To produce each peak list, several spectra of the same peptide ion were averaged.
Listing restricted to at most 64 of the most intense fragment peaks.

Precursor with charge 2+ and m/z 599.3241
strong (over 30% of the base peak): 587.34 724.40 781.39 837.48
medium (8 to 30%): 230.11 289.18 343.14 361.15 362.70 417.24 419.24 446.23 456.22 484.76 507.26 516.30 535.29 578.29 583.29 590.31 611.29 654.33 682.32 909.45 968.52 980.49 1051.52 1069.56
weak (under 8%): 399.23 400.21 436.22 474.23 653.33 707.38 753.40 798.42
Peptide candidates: {"GATMLHAVQAAK": 0.99}
Modified residues: none; Calculated monoisotopic mass: 1196.6336 Da
Explained peaks: y7 (724.40) | y8 (837.48) | y6 (587.34) | b8 (781.39) | b7 (682.32) | b6 (611.29) | b9 (909.45) | b10 (980.49) | y10(2+) (535.29) | y5 (516.30) | y9 (968.52) | y4 (417.24) | y9(2+) (484.76) | a6 (583.29) | b11 (1051.52) | precursor-H2O(2+) (590.31) | b3 (230.11) | y7(2+) (362.70) | y10 (1069.56) | y3 (289.18) | a7 (654.33) | b5-H2O (456.22) | b4 (361.15) | b4-H2O (343.14) | y8(2+) (419.24) | a5 (446.23) | internal HAVQ (436.22) | a8 (753.40) | y7-NH3 (707.38) | y4-H2O (399.23) | y4-NH3 (400.21) | b5 (474.23)

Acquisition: organism=Zea mays. Fragmentation mode: CID.